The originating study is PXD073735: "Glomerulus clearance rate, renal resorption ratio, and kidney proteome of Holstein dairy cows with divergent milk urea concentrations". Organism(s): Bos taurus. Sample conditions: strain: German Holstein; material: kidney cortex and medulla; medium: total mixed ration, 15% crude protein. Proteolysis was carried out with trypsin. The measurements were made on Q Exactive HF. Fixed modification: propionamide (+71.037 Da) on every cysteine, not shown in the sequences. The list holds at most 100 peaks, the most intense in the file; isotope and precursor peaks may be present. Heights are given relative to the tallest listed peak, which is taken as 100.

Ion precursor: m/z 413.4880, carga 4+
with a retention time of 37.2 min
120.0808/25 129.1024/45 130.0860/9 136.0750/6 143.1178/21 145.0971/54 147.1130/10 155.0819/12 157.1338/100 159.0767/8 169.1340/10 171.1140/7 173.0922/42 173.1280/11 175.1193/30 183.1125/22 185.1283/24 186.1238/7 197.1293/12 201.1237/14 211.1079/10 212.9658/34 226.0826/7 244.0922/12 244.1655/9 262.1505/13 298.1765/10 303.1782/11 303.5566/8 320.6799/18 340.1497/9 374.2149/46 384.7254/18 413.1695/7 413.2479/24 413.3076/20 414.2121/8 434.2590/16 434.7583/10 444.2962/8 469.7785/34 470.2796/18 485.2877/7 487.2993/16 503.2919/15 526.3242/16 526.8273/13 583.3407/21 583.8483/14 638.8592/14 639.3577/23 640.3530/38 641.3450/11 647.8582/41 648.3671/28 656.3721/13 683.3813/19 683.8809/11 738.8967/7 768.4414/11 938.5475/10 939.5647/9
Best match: AITAENLAVKHQISR
Confidence in the match: very strong
Modifications: none
Chemical formula: C71H123N23O22
Theoretical neutral mass: 1649.9213 Da
Share of listed intensity explained: 63%
Bond coverage: 13 of 14
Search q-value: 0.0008
Organism: Bos taurus
Measured neutral mass: 1649.923 Da
Order not fixed by the main ion series: A1-I2
What each peak is:
ion	m/z
a2	157.1338
int TA-CO	145.0971
int TA	173.0922
y11²⁺	647.8582
y5	640.3530
y8²⁺	469.7785
y1	175.1193
b2	185.1283
y11-NH3²⁺	639.3577
int IS-H2O	183.1125
int AV-CO	143.1178
y10²⁺	583.3407
y12²⁺	683.3813
y6²⁺	384.7254
y5²⁺	320.6799
y8²⁺ isotope	470.2796
y7²⁺	434.2590
y9²⁺	526.3242
y4	503.2919
b12²⁺	638.8592
int IS	201.1237
y9²⁺ isotope	526.8273
y2	262.1505
int EN	244.0922
int TA-H2O	155.0819
y6	768.4414
int IS-CO	173.1280
y12²⁺ isotope	683.8809
y8	938.5475
y7²⁺ isotope	434.7583
b14²⁺	738.8967
int EN-H2O	226.0826
y4-H2O	485.2877
int AV	171.1140